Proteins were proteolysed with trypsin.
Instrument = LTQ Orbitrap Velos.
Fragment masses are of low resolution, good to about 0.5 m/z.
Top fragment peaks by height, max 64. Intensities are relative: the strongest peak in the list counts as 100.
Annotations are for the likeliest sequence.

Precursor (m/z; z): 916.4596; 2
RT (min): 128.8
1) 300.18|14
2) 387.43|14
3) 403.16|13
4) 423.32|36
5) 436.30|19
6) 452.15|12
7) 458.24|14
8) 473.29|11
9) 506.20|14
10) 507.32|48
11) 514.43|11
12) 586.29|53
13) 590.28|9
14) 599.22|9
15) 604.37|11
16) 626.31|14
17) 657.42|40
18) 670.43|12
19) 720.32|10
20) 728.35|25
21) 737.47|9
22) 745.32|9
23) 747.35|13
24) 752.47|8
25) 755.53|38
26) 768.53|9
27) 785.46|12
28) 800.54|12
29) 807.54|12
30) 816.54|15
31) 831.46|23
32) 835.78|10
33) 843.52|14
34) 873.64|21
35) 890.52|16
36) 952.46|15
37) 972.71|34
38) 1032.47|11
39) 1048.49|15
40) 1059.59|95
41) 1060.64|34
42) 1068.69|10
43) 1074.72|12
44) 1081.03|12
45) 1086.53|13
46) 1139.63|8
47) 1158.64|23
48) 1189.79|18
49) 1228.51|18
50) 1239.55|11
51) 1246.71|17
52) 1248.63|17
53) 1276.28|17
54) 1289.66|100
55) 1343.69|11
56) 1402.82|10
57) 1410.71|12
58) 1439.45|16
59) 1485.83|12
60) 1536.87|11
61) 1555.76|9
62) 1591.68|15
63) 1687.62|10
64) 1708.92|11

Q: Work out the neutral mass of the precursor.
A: Computed: 1830.905 Da. Method: (m/z − 1.00728) × 2.

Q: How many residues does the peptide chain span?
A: Number of residues: 17.

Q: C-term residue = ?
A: Lysine, i.e. K.

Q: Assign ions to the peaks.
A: 423.32: y3, 586.29: y4, 657.42: y5, 728.35: y6, 843.52: y7, 972.71: y8, 1059.59: y9, 1289.66: y11, 1402.82: y12, 752.47: y13^2+, 831.46: y15^2+, 1246.71: b13, 1485.83: y13-H2O, 626.31: b7-H2O, 755.53: b8-H2O, 1086.53: b11-H2O, 1228.51: b13-H2O, 1060.64: y9 M+1

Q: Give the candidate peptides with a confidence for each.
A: AVASTLTESEDAAYYIK (confidence 0.99)

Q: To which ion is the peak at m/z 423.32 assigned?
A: m/z 423.32 is labelled y3, which refers to the last 3 residues (YIK), charge 1+.

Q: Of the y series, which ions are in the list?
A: y3, y4, y5, y6, y7, y8, y9, y11, y12, y13 and y15.